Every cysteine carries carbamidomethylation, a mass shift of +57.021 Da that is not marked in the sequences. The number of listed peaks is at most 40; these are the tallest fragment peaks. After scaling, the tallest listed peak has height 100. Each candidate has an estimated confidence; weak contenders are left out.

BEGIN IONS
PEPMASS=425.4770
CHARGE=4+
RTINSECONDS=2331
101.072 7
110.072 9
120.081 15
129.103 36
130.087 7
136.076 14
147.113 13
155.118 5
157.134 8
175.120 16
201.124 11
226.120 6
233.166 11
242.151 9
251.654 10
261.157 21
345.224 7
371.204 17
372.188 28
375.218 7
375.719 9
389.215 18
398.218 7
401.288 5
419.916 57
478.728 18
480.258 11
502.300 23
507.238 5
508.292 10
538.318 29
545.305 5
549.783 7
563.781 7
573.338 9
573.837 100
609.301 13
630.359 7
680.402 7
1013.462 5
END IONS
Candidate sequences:
1. LFHEKDADLGALQNK 99%
Modified residues: none; Molecular formula: C75H119N21O24; Calculated monoisotopic mass: 1697.8737 Da; Mass error: +3.1 ppm; Matched intensity: 41%; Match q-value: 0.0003; Order taken from the database: L1-H3, E4-D8, Q13-N14
Ion assignments: y1-H2O+ 129.10, y3-NH3+ 372.19, y4+ 502.30, y3+ 389.22, b8++ 478.73, y3-H2O+ 371.20, immonium F 120.08, y1+ 147.11, a2+ 233.17, y4++ 251.65, immonium H 110.07, int. LGA 242.15, y5+ 573.34, immonium Q 101.07, y1-NH3+ 130.09, y6+ 630.36, b3+ 398.22, b10++ 563.78

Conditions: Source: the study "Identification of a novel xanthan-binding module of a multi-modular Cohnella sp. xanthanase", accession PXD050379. Sample from Cohnella sp. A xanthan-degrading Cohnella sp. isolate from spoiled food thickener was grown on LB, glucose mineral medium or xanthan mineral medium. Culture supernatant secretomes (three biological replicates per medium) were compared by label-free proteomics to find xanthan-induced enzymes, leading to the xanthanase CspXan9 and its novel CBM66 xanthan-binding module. Experimental condition: strain: 56 VKM B-36720; genome: JAZDQE000000000; material: culture supernatant (secretome); extract: in-gel tryptic digest. Protease: trypsin. The spectra come from Q Exactive HF, and fragmentation was by HCD.